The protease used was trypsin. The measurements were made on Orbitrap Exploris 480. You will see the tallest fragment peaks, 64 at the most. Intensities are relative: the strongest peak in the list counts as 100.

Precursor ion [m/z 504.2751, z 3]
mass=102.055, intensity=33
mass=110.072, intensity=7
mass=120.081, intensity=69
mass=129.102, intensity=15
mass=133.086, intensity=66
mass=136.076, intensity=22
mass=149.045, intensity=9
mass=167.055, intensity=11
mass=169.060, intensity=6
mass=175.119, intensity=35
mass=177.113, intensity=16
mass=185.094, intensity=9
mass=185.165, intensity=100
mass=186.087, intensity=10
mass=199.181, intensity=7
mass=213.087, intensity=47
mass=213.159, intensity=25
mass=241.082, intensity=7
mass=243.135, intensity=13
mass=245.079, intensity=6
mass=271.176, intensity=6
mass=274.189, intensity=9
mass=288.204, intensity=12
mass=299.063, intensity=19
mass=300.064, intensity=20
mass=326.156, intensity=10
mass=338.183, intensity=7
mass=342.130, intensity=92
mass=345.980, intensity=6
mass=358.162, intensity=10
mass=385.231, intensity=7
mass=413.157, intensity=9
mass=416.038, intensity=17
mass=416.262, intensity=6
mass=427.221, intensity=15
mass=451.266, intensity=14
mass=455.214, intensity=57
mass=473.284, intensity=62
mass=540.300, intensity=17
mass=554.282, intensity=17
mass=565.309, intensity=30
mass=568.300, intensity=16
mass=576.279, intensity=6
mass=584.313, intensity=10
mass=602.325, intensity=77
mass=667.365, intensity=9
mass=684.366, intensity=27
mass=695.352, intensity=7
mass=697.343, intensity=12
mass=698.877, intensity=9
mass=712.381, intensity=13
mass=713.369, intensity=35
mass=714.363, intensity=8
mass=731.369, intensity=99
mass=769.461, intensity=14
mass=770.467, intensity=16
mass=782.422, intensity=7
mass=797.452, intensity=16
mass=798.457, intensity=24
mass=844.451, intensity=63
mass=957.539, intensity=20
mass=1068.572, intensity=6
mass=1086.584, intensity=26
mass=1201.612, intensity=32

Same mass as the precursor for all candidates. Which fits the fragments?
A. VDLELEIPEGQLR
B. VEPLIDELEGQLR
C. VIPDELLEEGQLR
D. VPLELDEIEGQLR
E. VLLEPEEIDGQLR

It is C, VIPDELLEEGQLR. Number of matched b and y ions: 5 for A, 7 for B, 13 for C, 8 for D and 5 for E.

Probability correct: 0.99
Peaks accounted for:
175.12,y1 +R
288.20,y2 +L
416.26,y3 +Q
473.28,y4 +G
602.33,y5 +E
731.37,y6 +E
844.45,y7 +L
957.54,y8 +L
1086.58,y9 +E
1201.61,y10 +D
213.16,b2 +VI
554.28,b5 +PDE
667.37,b6 +L
271.18,y2-NH3
584.31,y5-H2O
1068.57,y9-H2O
185.17,a2
185.09,int(PD-CO)
186.09,int(GQ)
213.09,int(PD)
243.14,int(EL)
245.08,int(DE)
342.13,int(PDE)
358.16,int(DEL)
455.21,int(IPDE)
568.30,int(PDELL)
697.34,int(PDELLE)
102.06,immonium E